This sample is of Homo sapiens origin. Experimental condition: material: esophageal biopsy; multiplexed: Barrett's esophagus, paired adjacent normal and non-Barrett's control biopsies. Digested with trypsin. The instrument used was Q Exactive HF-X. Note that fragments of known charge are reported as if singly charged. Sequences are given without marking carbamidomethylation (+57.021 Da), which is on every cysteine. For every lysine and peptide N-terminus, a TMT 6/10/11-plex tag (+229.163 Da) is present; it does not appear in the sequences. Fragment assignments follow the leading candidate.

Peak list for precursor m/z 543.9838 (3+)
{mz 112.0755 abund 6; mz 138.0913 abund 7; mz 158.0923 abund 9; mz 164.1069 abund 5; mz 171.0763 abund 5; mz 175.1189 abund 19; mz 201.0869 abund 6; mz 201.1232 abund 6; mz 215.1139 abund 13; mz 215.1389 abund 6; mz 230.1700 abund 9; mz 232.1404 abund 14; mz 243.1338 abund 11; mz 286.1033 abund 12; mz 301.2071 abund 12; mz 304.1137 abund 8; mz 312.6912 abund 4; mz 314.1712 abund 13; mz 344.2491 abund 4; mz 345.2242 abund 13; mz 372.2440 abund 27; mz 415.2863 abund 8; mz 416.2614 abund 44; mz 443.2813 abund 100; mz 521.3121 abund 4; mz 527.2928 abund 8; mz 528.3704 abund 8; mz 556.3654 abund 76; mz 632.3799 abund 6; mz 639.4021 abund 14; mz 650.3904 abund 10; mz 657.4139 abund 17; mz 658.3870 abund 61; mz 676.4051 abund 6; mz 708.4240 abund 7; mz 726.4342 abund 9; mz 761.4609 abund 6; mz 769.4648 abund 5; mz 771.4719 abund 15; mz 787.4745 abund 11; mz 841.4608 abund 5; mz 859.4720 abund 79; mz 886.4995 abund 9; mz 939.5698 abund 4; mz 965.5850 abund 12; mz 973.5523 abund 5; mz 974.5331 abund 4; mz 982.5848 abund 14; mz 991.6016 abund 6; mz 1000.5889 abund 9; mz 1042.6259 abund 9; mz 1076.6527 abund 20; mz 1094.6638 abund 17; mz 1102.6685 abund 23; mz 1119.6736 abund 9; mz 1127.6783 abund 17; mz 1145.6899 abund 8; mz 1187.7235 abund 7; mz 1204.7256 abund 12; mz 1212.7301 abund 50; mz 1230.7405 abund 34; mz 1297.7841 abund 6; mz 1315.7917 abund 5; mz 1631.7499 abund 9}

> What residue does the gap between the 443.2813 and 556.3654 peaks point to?
That is a gap of 113.0841, so it matches leucine or isoleucine (L/I) (residue mass 113.0841).

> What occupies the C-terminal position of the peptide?
Arginine [R].

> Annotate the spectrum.
y1	175.1189
y2	232.1404
y3	345.2242
y4	416.2614
y6	658.3870
y7	771.4719
y8	886.4995
b1	301.2071
b2	372.2440
b3	443.2813
b4	556.3654
b5	657.4139
b7	859.4720
y1-NH3	158.0923
y2-NH3	215.1139
y5-H2O	527.2928
b5-H2O	639.4021
b6-H2O	726.4342
b7-H2O	841.4608
a2	344.2491
a3	415.2863
a4	528.3704
int. EA	201.0869
int. IT	215.1389
int. LE	243.1338
int. TSD-H2O	286.1033
int. TSD	304.1137
int. LEA	314.1712
tag ion	230.1700

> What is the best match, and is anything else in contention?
{"AAAITSDILEALGR": 0.99}

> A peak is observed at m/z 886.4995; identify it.
m/z 886.4995 is identified as y8, representing the last 8 residues (DILEALGR), charge 1+.

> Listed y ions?
y1, y2, y3, y4, y6, y7 and y8.

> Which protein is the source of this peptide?
Periostin (POSTN, Q15063), residues 252 to 265.

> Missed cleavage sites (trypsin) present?
Missed sites: 0.